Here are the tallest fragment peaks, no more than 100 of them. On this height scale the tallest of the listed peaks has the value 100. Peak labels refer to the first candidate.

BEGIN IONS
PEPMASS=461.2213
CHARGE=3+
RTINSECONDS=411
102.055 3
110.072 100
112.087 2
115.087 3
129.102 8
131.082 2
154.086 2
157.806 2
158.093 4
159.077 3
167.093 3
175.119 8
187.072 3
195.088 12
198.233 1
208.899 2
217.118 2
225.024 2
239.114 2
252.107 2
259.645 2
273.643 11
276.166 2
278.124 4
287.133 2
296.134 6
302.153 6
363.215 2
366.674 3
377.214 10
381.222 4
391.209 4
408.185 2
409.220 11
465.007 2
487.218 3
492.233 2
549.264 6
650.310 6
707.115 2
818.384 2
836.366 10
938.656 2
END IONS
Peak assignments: 175.12: y1 +R; 276.17: y2 +T; 377.21: y3 +T; 549.26: y5 +GD; 650.31: y6 +T; 836.37: y8 +GQ(deam); 487.22: y9^2 +H; 195.09: b2 +HG; 296.13: b3 +T; 409.22: b4 +I; 273.64: b5^2 +H; 302.15: b6^2 +G; 366.67: b7^2 +Q(deam); 158.09: y1-17; 278.12: b3-18; 391.21: b4-18; 167.09: a2; 381.22: a4; 131.08: int. GT-28; 159.08: int. GT; 187.07: int. GQ(deam); 110.07: immonium H; 112.09: immonium R-17
Putative IDs:
1. HGTIHGQ(deam)TGDTTR (0.99)
Chemical formula: C55H88N20O22
Calculated mass: 1380.6382 Da
Precursor error: +2.8 ppm
Matched intensity: 82%
Neutral mass: 1380.642 Da

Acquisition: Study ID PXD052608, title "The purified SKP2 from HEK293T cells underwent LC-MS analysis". Sample: Homo sapiens. Conditions of this sample: strain: HEK293T; material: cell lysate immunoprecipitate; treatment: anti-Flag pull-down (Flag-SKP2 bait); time: 48 h post transfection. Proteins were digested with trypsin. The data were collected using HCD fragmentation.